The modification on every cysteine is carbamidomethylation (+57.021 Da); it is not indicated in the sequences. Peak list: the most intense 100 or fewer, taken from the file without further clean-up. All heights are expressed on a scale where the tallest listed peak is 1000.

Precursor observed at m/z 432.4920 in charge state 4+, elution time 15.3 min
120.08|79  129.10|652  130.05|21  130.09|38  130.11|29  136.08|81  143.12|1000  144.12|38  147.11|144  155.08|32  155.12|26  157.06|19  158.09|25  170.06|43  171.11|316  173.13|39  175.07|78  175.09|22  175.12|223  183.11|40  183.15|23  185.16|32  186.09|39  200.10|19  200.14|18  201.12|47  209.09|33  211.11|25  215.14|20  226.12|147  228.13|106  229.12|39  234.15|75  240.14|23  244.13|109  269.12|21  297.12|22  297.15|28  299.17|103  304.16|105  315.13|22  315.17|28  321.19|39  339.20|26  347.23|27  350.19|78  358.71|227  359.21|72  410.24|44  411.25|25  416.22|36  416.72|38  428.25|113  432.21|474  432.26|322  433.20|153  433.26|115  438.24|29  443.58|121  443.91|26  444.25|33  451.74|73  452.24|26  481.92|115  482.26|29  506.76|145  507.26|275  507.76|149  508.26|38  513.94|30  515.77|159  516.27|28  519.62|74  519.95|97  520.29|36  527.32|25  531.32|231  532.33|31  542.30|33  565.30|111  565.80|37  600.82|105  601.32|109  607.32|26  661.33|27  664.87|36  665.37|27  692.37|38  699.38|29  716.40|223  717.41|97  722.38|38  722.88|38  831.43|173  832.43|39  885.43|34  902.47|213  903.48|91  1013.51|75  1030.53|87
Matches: {"AVLDKAVQADGQVKER": "confident, 99%"}
PTMs: none
Elemental formula: C73H127N23O25
Calculated monoisotopic mass: 1725.9373 Da
Share of listed intensity explained: 66%
Cleavages seen: 12 of 15
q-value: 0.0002
Protein: Programmed cell death 6-interacting protein (Pdcd6ip, Q9WU78)
Precursor neutral mass: 1725.939 Da
Residues the ladder does not order: A1-V2, G11-Q12, V13-K14
Annotation: 175.12 is y1 +R, 304.16 is y2 +E, 531.32 is y4 +VK, 716.40 is y6 +GQ, 358.71 is y6++, 831.43 is y7 +D, 416.22 is y7++, 902.47 is y8 +A, 451.74 is y8++, 1030.53 is y9 +Q, 515.77 is y9++, 565.30 is y10++ +V, 600.82 is y11++ +A, 664.87 is y12++ +K, 443.58 is y12+++, 722.38 is y13++ +D, 481.92 is y13+++, 519.62 is y14+++ +L, 171.11 is b2 +AV, 527.32 is b5 +LDK, 158.09 is y1-NH3, 321.19 is y5-H2O++, 699.38 is y6-NH3, 350.19 is y6-NH3++, 1013.51 is y9-NH3, 506.76 is y9-H2O++, 507.26 is y9-NH3++, 143.12 is a2, 186.09 is GQ internal, 200.10 is QA internal, 200.14 is KA internal, 201.12 is LD-CO internal, 228.13 is VQ internal, 229.12 is LD internal, 244.13 is DK internal, 299.17 is AVQ internal, 315.13 is QAD internal, 315.17 is DKA internal, 428.25 is LDKA internal, 144.12 is a2 13C, 359.21 is y6++ 13C, 416.72 is y7++ 13C, 443.91 is y12+++ 13C, 444.25 is y12+++ 13C2, 452.24 is y8++ 13C, 482.26 is y13+++ 13C, 507.76 is y9-NH3++ 13C, 508.26 is y9-NH3++ 13C2, 516.27 is y9++ 13C, 519.95 is y14+++ 13C, 520.29 is y14+++ 13C2, 532.33 is y4 13C, 565.80 is y10++ 13C, 601.32 is y11++ 13C, 665.37 is y12++ 13C, 717.41 is y6 13C, 722.88 is y13++ 13C, 832.43 is y7 13C, 903.48 is y8 13C

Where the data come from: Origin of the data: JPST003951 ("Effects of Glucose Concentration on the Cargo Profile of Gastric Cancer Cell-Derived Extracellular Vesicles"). The sample derives from Mus musculus. The study asks how glucose availability shapes the cargo of extracellular vesicles released by gastric cancer cells. GAN-KP mouse gastric cancer cells were cultured in normal glucose, high glucose or long-term high glucose (a model of chronic diabetes), and EVs from the conditioned media were profiled by proteomics and transcriptomics. EVs isolated from conditioned media of GAN-KP cells; proteins analysed by LC-MS/MS on a Q Exactive and searched against SwissProt Mus musculus. Conditions of this sample: strain: GAN-KP gastric cancer cells; material: extracellular vesicles from conditioned medium. Enzyme used for proteolysis: trypsin. The mass spectrometer was Q Exactive.